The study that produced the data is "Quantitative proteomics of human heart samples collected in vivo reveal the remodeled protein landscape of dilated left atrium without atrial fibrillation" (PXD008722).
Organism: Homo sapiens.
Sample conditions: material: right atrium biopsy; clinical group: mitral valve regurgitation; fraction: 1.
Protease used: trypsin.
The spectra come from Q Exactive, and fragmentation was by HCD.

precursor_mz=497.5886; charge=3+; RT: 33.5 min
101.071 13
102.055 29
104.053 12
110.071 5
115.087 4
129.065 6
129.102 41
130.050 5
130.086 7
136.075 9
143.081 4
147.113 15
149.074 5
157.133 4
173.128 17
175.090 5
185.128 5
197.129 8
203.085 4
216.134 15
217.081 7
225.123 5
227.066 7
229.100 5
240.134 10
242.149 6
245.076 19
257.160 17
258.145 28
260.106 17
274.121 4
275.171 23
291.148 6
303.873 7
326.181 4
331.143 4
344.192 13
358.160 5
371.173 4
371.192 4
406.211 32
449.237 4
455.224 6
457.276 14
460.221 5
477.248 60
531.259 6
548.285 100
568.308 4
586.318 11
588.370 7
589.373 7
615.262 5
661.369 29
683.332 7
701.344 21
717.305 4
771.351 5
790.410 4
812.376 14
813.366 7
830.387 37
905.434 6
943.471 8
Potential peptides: {"SKQLEDELAAMQK": "confident"}
Chemical formula: C62H107N17O23S
Theoretical neutral mass: 1489.7446 Da
Mass error: -0.5 ppm
Bond coverage: 11 of 12
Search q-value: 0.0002
Organism: Homo sapiens
Measured neutral mass: 1489.744 Da
Assignments: imm Q 101.071, imm E 102.055, imm M 104.053, internal AA-28 115.087, y1-18 129.102, y1-17 130.086, internal AA 143.081, y1 147.113, internal LA-28 157.133, internal AM-28 175.090, internal LA 185.128, internal AM 203.085, b2 216.134, internal ED-28 217.081, internal ED-18 227.066, internal QL 242.149, internal ED 245.076, y2-18 257.160, y2-17 258.145, internal MQ 260.106, internal AAM 274.121, y2 275.171, b3-18 326.181, internal AMQ 331.143, b3 344.192, internal LED 358.160, internal QLE 371.192, y3 406.211, b4 457.276, y4-17 460.221, y4 477.248, y5-17 531.259, y5 548.285, b5-18 568.308, b5 586.318, y6 661.369, b6-18 683.332, b6 701.344, y7 790.410, b7-18 812.376, b7-17 813.366, b7 830.387, y8 905.434, b8 943.471